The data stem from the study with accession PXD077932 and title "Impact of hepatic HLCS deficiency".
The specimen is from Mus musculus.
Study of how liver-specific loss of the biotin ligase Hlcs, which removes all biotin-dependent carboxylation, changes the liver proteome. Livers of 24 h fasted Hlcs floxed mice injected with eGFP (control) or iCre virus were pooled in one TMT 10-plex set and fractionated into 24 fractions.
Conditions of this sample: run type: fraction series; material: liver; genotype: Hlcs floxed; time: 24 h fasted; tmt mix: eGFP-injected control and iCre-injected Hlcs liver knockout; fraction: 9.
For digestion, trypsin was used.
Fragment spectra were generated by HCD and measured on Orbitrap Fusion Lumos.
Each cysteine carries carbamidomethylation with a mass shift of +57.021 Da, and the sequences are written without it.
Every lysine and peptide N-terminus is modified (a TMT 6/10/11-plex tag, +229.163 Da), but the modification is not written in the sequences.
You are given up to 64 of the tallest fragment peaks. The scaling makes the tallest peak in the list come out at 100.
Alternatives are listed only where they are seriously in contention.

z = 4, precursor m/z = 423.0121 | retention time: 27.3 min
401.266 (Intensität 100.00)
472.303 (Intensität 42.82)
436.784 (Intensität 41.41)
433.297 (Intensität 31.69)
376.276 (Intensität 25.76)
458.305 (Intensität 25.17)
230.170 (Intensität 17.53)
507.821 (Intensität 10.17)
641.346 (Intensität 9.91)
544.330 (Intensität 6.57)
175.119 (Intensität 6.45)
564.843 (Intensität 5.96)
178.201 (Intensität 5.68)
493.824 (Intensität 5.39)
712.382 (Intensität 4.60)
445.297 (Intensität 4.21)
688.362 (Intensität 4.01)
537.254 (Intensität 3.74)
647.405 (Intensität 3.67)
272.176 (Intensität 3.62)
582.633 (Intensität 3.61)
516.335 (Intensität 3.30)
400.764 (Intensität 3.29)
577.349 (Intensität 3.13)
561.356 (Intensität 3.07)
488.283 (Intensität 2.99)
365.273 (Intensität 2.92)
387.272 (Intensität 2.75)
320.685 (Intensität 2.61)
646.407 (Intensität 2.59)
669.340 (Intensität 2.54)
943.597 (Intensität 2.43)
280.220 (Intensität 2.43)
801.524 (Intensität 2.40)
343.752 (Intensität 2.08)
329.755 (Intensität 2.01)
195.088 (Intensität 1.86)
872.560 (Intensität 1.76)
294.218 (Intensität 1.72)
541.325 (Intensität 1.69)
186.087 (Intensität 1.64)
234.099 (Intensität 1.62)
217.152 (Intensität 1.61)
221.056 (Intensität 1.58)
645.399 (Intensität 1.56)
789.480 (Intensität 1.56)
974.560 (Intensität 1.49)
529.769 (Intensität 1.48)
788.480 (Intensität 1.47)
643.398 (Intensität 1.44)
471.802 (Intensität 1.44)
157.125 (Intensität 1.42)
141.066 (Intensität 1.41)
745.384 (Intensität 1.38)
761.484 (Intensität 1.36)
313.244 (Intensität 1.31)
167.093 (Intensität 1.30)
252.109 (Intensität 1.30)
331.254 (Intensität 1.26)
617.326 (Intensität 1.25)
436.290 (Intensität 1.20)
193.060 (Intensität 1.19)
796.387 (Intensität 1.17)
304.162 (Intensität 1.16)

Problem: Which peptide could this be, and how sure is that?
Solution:
1. KVDAAANQGK, secure

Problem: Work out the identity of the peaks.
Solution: y1 376.276, y2 433.297, y2²⁺ 217.152, y3 561.356, b1²⁺ 294.218, b2²⁺ 343.752, b3 801.524, b3²⁺ 401.266, b4 872.560, b4²⁺ 436.784, b5 943.597, b5²⁺ 472.303, b6²⁺ 507.821, b7²⁺ 564.843, y3-NH3 544.330, internal-AN 186.087, cleaved tag 230.170

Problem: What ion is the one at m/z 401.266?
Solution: mz=401.266; ion=b3²⁺; description=the first 3 residues (KVD), charge 2+